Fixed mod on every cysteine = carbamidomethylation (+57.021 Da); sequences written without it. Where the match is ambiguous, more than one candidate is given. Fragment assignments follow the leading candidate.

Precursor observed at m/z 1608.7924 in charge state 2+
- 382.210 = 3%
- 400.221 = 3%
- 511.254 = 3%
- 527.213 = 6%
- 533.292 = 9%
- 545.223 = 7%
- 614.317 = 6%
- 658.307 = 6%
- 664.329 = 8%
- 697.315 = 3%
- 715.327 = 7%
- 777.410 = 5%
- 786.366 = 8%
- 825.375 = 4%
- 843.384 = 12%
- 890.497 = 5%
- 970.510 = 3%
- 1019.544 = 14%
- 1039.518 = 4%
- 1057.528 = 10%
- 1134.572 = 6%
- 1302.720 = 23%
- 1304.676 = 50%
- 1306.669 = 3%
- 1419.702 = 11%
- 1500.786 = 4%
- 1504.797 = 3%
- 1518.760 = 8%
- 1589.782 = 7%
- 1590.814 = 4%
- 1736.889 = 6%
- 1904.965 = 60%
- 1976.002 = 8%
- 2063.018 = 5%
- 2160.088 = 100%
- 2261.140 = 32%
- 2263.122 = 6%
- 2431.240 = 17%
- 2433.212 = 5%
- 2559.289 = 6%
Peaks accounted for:
ion	m/z
y5	533.292
y6 +M	664.329
y7 +L	777.410
y8 +L	890.497
y9 +E	1019.544
y10 +D	1134.572
y12 +GI	1304.676
y13 +D	1419.702
y14 +V	1518.760
y16 +FA	1736.889
y18 +PA	1904.965
y19 +A	1976.002
y20 +S	2063.018
y21 +P	2160.088
y22 +T	2261.140
y24 +GI	2431.240
y26 +GA	2559.289
b6	545.223
b7 +L	658.307
b8 +G	715.327
b9 +A	786.366
b10 +G	843.384
b12 +IT	1057.528
b6-H2O	527.213
b8-H2O	697.315
b10-H2O	825.375
b12-H2O	1039.518
Proposed peptide: ADAESALGAGITPSAPAFAVDGIDELLMGMVAR
ID confidence: 99%
Alternatives: n/a
PTMs: none
Monoisotopic mass: 3215.5843 Da
Explained intensity: 85%
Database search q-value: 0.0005
Neutral mass: 3215.570 Da

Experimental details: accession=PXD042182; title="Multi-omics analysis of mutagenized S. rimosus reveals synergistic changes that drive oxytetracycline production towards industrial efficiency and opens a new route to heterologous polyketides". Species: Streptomyces rimosus subsp. rimosus. Conditions of this sample: material: cells. Enzymatic digestion was performed using trypsin. Instrument for these spectra: Q Exactive HF. These are deconvoluted peaks, so an ion of higher charge, the precursor included, can appear at its 1+ m/z.